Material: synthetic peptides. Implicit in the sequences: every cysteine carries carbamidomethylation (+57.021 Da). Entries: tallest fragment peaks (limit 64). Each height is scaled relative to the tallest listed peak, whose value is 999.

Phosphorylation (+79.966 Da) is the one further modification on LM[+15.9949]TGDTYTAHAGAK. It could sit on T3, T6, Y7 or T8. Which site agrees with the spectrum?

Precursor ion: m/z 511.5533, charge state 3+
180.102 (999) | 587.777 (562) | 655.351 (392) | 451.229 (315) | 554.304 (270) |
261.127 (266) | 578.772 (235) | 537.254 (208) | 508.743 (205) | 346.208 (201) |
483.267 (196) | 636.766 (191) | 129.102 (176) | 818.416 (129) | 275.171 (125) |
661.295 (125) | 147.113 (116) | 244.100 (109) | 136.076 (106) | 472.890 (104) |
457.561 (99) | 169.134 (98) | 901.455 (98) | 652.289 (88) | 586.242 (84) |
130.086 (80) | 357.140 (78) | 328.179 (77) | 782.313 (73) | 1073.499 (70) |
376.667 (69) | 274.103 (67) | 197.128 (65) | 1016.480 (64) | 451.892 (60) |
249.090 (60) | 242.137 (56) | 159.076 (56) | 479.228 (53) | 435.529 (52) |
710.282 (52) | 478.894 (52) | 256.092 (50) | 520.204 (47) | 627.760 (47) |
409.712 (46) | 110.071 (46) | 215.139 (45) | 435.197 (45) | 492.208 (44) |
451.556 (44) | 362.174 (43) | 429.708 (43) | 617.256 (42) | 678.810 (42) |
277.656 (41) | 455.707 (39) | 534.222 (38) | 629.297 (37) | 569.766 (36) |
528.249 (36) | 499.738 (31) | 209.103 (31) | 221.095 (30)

T6 bears the modification, and the peptide is LM[+15.9949]TGDT[+79.9663]YTAHAGAK. A fit to y_8++ at 409.712 and y_8 at 818.416 is obtained with T6 and not with Y7. Agreement with y_7++ at 328.179, y_7 at 655.351 and y_8 at 818.416 is found for T6 but not for T8. The ion evidence from b_3 at 362.174, b_5 at 534.222 and y_11++ at 586.242 matches a modified T6 and not a modification on T3.

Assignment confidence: 99%
Interpreted peaks: 110.071 -> imm(H), 129.102 -> y_1-H2O, 130.086 -> y_1-NH3, 136.076 -> imm(Y), 147.113 -> y_1, 159.076 -> internal TG, 197.128 -> b_2-CH4SO, 209.103 -> internal AH, 221.095 -> internal M[+15.9949]T-CO, 242.137 -> y_5++, 249.090 -> internal M[+15.9949]T, 256.092 -> internal TGD-H2O, 261.127 -> b_2, 274.103 -> internal TGD, 275.171 -> y_3, 277.656 -> y_6++, 328.179 -> y_7++, 346.208 -> y_4, 362.174 -> b_3, 409.712 -> y_8++, 451.229 -> y_9-H3PO4++, 478.894 -> parent-H3PO4+++, 479.228 -> parent-H3PO4+++ isotope, 483.267 -> y_5, 508.743 -> y_10-H3PO4++, 534.222 -> b_5, 537.254 -> y_11-H3PO4++, 554.304 -> y_6, 586.242 -> y_11++, 587.777 -> y_12-H3PO4++, 617.256 -> b_6-H3PO4, 627.760 -> y_12-H2O++, 636.766 -> y_12++, 655.351 -> y_7, 661.295 -> y_13-H3PO4++, 710.282 -> y_13++, 818.416 -> y_8, 901.455 -> y_9-H3PO4, 1016.480 -> y_10-H3PO4, 1073.499 -> y_11-H3PO4